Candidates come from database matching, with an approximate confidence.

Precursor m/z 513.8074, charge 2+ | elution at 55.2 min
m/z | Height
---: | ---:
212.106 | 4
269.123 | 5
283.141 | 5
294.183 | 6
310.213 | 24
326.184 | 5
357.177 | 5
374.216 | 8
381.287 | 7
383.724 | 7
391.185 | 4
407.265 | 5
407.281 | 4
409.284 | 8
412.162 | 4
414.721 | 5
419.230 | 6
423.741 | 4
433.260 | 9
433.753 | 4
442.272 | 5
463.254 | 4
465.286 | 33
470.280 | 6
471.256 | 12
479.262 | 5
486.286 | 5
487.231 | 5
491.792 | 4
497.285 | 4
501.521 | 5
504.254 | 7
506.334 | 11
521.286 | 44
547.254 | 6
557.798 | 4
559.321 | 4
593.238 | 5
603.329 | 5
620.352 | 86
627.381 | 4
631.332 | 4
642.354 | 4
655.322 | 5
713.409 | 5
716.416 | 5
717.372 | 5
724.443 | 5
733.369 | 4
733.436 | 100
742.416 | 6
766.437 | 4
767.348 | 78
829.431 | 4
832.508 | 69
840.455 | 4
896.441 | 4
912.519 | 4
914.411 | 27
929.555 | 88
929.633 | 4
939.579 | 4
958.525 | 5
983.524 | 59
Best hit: PPVLVFAQR
How sure: 0.99
Modified residues: none
Chemical formula: C49H79N13O11
Calculated monoisotopic mass: 1025.6022 Da
Precursor error: -1.9 ppm
Intensity explained: 57%
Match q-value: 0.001
Cleavage: one end was not made by the enzyme
Fragment ions:
ion	m/z
b3	294.18
int. PVL	310.21
y3	374.22
b4	407.27
int. PVLV	409.28
y8++	465.29
y4-NH3	504.25
b5	506.33
y4	521.29
y5-NH3	603.33
y5	620.35
y6-NH3	716.42
b7	724.44
y6	733.44
y7	832.51
y8-NH3	912.52
y8	929.56

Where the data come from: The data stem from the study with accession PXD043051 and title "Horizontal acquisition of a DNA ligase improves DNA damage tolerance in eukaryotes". Sample organism: Adineta vaga. Conditions of this sample: material: whole animal soluble protein extract. Proteolysis was carried out with trypsin. The experiment used timsTOF Pro as its mass spectrometer.